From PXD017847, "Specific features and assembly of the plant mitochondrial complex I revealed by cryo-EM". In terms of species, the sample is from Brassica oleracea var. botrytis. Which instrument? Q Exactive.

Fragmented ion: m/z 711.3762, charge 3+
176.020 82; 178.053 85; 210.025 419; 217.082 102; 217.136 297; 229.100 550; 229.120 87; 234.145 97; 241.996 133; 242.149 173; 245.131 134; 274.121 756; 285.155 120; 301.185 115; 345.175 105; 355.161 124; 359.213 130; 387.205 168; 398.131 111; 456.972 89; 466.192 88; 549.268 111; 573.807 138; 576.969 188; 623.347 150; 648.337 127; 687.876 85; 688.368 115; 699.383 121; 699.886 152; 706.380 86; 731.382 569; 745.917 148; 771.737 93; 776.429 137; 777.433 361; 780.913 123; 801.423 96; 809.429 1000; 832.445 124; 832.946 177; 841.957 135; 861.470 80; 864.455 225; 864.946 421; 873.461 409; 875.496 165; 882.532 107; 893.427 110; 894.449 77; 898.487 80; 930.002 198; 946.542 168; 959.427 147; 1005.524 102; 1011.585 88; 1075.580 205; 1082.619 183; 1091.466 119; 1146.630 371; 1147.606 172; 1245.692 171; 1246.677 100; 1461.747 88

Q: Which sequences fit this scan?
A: AAMLQGVSEVAEAVKVTM(ox)GPK (99%)

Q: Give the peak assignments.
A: 217.082 is int. SE; 217.136 is int. ML-28; 229.120 is int. EV; 242.149 is int. LQ; 245.131 is int. ML; 274.121 is b3; 285.155 is int. QGV; 301.185 is y3; 359.213 is a4; 387.205 is b4; 549.268 is y5; 573.807 is y11^2; 623.347 is y12^2; 648.337 is y6; 687.876 is y13^2; 688.368 is y13^2 iso1; 699.383 is y14-64^2; 699.886 is y14-64^2 iso1; 731.382 is y14^2; 776.429 is y7; 777.433 is y16-64^2; 780.913 is y15^2; 809.429 is y16^2; 864.455 is y17-18^2; 864.946 is y17-17^2; 873.461 is y17^2; 875.496 is y8; 882.532 is y9-64; 930.002 is y18^2; 946.542 is y9; 1011.585 is y10-64; 1075.580 is y10; 1082.619 is y11-64; 1146.630 is y11; 1245.692 is y12; 1246.677 is y12 iso1; 1461.747 is y14

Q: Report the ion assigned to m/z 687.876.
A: The annotation at m/z 687.876 is y13^2, which stands for the last 13 residues (EVAEAVKVTMGPK), charge 2+.

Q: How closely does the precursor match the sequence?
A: Error in ppm: +2.4 (calculated m/z 711.3745).

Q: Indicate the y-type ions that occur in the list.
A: y3, y5, y6, y7, y8, y9, y10, y11, y12, y13, y14, y15, y16, y17 and y18.

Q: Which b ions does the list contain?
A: b3 and b4.